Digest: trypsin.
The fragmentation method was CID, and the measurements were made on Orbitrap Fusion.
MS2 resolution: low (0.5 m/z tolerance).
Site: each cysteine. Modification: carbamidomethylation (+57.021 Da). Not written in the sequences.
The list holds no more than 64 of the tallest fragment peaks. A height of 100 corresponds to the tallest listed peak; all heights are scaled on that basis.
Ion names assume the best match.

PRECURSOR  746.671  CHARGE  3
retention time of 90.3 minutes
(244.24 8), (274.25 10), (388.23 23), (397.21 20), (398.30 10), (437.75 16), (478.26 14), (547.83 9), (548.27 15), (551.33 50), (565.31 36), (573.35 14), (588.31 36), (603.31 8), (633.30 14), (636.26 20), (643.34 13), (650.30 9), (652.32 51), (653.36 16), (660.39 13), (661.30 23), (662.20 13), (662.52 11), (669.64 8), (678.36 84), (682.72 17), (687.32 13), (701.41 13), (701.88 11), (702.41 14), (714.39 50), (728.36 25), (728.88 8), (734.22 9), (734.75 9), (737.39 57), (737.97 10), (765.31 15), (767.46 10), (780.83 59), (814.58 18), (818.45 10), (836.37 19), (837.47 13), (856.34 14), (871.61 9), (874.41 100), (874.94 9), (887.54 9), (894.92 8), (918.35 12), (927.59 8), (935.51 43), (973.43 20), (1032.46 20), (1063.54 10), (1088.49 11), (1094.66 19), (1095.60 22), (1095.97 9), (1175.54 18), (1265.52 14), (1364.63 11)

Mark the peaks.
{"274.25": "y2 +VR", "388.23": "y3 +N", "551.33": "y4 +Y", "714.39": "y5 +Y", "874.41": "y6 +C", "437.75": "y6++", "973.43": "y7 +V", "1088.49": "y8 +D", "1175.54": "y9 +S", "588.31": "y9++", "652.32": "y10++ +Q", "701.88": "y11++ +V", "737.39": "y12++ +A", "780.83": "y13++ +S", "894.92": "y15++ +DI", "565.31": "b5", "678.36": "b6 +I", "765.31": "b7 +S", "836.37": "b8 +A", "935.51": "b9 +V", "1063.54": "b10 +Q", "1265.52": "b12 +SD", "633.30": "b12++", "1364.63": "b13 +V", "1032.46": "b18++", "643.34": "y10-H2O++", "728.36": "y12-H2O++", "548.27": "b5-NH3", "660.39": "b6-H2O", "661.30": "b6-NH3", "818.45": "b8-H2O", "650.30": "a6", "662.20": "b6-NH3 isotope"}

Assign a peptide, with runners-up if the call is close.
ATNYDISAVQSDVCYYNVR (99%)

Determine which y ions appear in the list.
y2, y3, y4, y5, y6, y7, y8, y9, y10, y11, y12, y13 and y15.

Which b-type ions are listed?
b5, b6, b7, b8, b9, b10, b12, b13 and b18.